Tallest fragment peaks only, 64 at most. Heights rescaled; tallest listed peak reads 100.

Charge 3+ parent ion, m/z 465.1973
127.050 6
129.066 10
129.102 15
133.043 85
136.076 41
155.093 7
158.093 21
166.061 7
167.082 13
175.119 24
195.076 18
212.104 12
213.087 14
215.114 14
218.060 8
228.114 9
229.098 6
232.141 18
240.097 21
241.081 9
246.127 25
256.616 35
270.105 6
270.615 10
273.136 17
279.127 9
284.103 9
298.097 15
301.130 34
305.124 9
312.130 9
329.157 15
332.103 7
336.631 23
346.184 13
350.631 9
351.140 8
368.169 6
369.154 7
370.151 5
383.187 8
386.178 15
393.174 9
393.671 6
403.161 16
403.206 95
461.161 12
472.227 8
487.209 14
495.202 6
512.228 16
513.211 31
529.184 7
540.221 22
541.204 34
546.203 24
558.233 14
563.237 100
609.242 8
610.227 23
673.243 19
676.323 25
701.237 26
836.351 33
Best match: QEYHC[+57.0215]IC[+57.0215]GNGR, firm
PTMs: carbamidomethylation on C5 and carbamidomethylation on C7; Mass error: +2.7 ppm; Matched intensity: 65%; Cleavages seen: 8 of 10; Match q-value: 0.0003; Order taken from the database: Q1-Y3
Assigned peaks: 175.12 = y1 +R, 232.14 = y2 +G, 346.18 = y3 +N, 403.21 = y4 +G, 563.24 = y5 +C[+57.0215], 676.32 = y6 +I, 836.35 = y7 +C[+57.0215], 487.21 = y8^2 +H, 558.23 = b4, 158.09 = y1-17, 215.11 = y2-17, 329.16 = y3-17, 386.18 = y4-17, 240.10 = b2-18, 241.08 = b2-17, 403.16 = b3-18, 540.22 = b4-18, 541.20 = b4-17, 270.62 = b4-18^2, 701.24 = b5-17, 350.63 = b5-18^2, 393.17 = a3, 218.06 = internal C[+57.0215]G, 270.11 = internal HC[+57.0215]-28, 273.14 = internal YH-28, 298.10 = internal HC[+57.0215], 301.13 = internal YH, 332.10 = internal C[+57.0215]GN, 461.16 = internal YHC[+57.0215], 133.04 = Imm-C(cam), 136.08 = Imm-Y

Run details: Proteins were digested with trypsin. These are HCD spectra acquired on Q Exactive.